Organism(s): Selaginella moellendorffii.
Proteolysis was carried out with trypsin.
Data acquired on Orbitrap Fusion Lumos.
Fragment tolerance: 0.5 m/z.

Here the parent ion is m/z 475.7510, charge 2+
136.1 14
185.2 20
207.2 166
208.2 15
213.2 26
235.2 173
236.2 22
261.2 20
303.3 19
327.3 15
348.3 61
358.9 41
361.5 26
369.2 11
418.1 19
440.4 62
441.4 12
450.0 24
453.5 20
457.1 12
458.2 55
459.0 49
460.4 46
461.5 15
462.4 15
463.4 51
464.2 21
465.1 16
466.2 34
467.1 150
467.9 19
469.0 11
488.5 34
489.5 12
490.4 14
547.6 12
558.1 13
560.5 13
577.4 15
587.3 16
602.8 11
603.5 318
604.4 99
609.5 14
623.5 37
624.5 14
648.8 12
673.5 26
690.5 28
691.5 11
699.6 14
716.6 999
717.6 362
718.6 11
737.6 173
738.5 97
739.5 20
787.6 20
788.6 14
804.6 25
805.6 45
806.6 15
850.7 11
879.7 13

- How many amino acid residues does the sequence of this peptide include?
  It contains 8 residues.

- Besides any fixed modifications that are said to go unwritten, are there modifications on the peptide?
  No, there is none to report.

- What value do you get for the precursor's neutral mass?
  The m/z less the proton mass (1.00728), all multiplied by 2, is 949.487 Da.

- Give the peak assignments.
  y4 = 488.5, y5 = 603.5, y6 = 716.6, y6 2+ = 358.9, y7 2+ = 440.4, b2 = 235.2, b3 = 348.3, b4 = 463.4, b6 = 690.5, b7 = 804.6, b6-NH3 = 673.5, a2 = 207.2, parent-H2O 2+ = 467.1, b4 isotope = 464.2, y4 isotope = 489.5, y5 isotope = 604.4, b6 isotope = 691.5, y6 isotope = 717.6

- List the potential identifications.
  AYIDNLNK
Probability correct: 99%

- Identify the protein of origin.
  Superoxide dismutase (SELMODRAFT_115358, D8SF57), residues 39 to 46 (shared; other genes: 1).